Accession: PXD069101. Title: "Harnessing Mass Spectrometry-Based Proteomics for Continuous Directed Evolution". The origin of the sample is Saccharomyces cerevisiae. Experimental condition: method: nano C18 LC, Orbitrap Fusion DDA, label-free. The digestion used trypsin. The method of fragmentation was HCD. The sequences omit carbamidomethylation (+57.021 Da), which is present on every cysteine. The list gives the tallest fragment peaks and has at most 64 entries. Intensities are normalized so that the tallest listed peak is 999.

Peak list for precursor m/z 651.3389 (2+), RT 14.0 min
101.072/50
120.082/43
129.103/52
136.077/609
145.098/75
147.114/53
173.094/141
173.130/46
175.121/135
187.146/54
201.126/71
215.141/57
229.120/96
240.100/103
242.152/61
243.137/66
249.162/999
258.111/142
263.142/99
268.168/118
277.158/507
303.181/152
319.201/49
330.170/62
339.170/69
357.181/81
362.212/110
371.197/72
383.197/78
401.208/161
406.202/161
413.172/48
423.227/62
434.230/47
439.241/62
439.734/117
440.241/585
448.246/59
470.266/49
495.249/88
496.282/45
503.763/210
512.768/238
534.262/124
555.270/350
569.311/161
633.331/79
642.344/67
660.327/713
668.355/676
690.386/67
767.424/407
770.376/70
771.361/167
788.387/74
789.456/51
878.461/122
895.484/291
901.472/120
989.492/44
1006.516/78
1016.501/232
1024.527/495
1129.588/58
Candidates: {"ATIDLQPEDATK": "almost certain"}
Modifications: none | Chemical formula: C55H92N14O22 | Precursor error: +9.4 ppm | Share of listed intensity explained: 24% | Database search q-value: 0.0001 | From protein: Protein arginine N-methyltransferase SFM1 (SFM1, Q12314) | Taxon: Saccharomyces cerevisiae | Precursor neutral mass: 1300.663 Da | Order taken from the database: A1-T2, P7-E8, A10-T11
Assigned peaks: 660.327 is y6; 1016.501 is y9; 771.361 is y7-NH3; 401.208 is b4; 173.094 is b2; 901.472 is y8; 268.168 is b3-H2O; 357.181 is internal DLQ; 383.197 is b4-H2O; 145.098 is a2; 788.387 is y7; 770.376 is y7-H2O; 330.170 is internal TID; 1129.588 is y10; 147.114 is y1; 129.103 is y1-H2O; 101.072 is Q immonium; 319.201 is y3; 470.266 is internal IDLQ; 413.172 is internal PEDA; 434.230 is y4; 496.282 is b5-H2O